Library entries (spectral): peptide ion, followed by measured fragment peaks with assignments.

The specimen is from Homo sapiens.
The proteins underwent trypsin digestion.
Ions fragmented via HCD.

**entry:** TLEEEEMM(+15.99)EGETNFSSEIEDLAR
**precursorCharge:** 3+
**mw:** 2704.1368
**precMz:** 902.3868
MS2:
120.081 [13] [F immonium]
175.120 [30] [y1]
187.145 [20] [a2]
215.140 [13] [b2]
243.135 [3] [LE internal]
246.156 [5] [y2]
359.241 [5] [y3]
473.224 [4] [b4]
474.266 [5] [y4]
586.290 [4] [y5-NH3]
603.312 [20] [y5]
716.394 [18] [y6]
731.312 [3] [b6]
783.832 [4]
792.354 [4]
792.846 [12]
793.368 [4]
815.844 [4]
816.335 [4]
818.785 [3]
824.344 [4]
840.379 [10] [y15-NH3++]
841.368 [5]
844.344 [9] [b7-H2O]
845.440 [12] [y7]
853.386 [4]
853.863 [3]
856.883 [4]
861.399 [17]
861.884 [31]
870.397 [73]
870.896 [100]
874.875 [4]
883.891 [4]
892.894 [4]
893.396 [13]
893.888 [29]
932.465 [26] [y8]
1019.501 [45] [y9]
1166.581 [15] [y10]
$$$$
Certainty: high, 85%
Other contenders: TLEEEEM(+15.99)MEGETNFSSEIEDLAR - very low, 10%

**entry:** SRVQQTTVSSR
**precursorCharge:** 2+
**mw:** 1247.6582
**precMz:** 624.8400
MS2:
102.055 [12]
112.087 [32] [R-NH3 immonium]
129.102 [24]
137.103 [25]
137.116 [100]
155.127 [43]
158.092 [39] [y1-NH3]
175.119 [87] [y1]
198.682 [62]
217.081 [26]
220.153 [28]
227.113 [89] [b2-NH3]
242.149 [12]
244.139 [33] [b2]
245.076 [36]
245.123 [20] [y2-NH3]
268.139 [29]
332.155 [25] [y3-NH3]
349.182 [13] [y3]
381.219 [29]
382.215 [12]
437.255 [33]
471.266 [14] [b4]
526.729 [30]
549.300 [24] [y5]
566.272 [14]
575.328 [66]
602.822 [58]
609.831 [36]
615.830 [94] [precursor-H2O++]
650.348 [42] [y6]
778.401 [57] [y7]
801.416 [30] [b7]
872.496 [23] [a8]
900.487 [35] [b8]
906.465 [43] [y8]
987.531 [18] [b9]
1005.529 [75] [y9]
1046.556 [23] [a10]
1074.553 [14] [b10]
$$$$
Certainty: high, 90%

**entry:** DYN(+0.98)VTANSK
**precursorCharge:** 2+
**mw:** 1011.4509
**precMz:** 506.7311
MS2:
72.081 [37] [V immonium]
74.061 [8] [T immonium]
84.045 [12]
84.081 [8] [K-NH3 immonium]
85.040 [6]
86.097 [21]
87.056 [10] [N immonium]
88.039 [15] [a1]
101.071 [8]
102.055 [14]
129.102 [6] [y1-H2O]
136.075 [31] [Y immonium]
141.066 [7]
146.060 [5]
147.112 [9] [y1]
159.076 [11]
173.091 [6] [TA internal]
175.118 [6]
186.086 [8] [AN internal]
187.071 [10]
187.107 [8]
191.081 [6]
197.128 [8]
206.080 [5]
215.139 [9]
233.091 [6]
234.145 [12] [y2]
242.112 [5]
251.102 [100] [a2]
279.096 [14] [b2]
348.187 [10] [y3]
394.122 [9] [b3]
419.224 [8] [y4]
472.251 [6]
520.272 [18] [y5]
526.249 [12]
529.271 [18]
619.339 [9] [y6]
642.358 [11]
734.367 [12] [y7]
$$$$
Certainty: very high, 99%